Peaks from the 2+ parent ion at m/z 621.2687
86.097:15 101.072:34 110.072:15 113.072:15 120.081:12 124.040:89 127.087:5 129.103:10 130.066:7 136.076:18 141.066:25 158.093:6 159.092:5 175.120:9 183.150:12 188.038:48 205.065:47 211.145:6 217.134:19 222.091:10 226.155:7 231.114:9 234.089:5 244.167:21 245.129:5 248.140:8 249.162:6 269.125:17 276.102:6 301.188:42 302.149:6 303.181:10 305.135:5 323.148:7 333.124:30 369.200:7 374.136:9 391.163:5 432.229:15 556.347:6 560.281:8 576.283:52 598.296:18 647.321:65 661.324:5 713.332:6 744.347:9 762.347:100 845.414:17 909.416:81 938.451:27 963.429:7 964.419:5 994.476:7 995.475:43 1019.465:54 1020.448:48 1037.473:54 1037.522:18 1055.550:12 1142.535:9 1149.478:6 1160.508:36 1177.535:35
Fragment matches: y2 +PK (244.17), y3 +G (301.19), y4 +M (432.23), y6 +GS (576.28), y7 +A (647.32), y8 +D (762.35), y9 +F (909.42), y10 +Q (1037.47), b2 +GM(ox) (205.07), b3 +Q (333.12), y1-H2O (129.10), y2-H2O (226.16), y10-H2O (1019.47), y10-NH3 (1020.45), b2-CH4SO (141.07), b3-CH4SO (269.13), internal-M(ox)Q (276.10), internal-QFD (391.16), Imm-Q (101.07), Imm-F (120.08)
Best candidate: GM(ox)QFDAGSMGPK (prob. 99%)
Molecular formula: C51H80N14O18S2 | Precursor mass error: +1.0 ppm | Bond coverage: 8 of 11 | Order taken from the database: G1-M2, G7-S8, P11-K12

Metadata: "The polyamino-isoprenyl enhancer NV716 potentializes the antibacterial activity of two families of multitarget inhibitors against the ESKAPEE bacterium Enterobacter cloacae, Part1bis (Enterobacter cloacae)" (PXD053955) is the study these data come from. The sample comes from Enterobacter cloacae. Proteolytic enzyme: trypsin. Measured on Q Exactive Plus. Charge deconvolution was applied to those fragments whose charge was readable.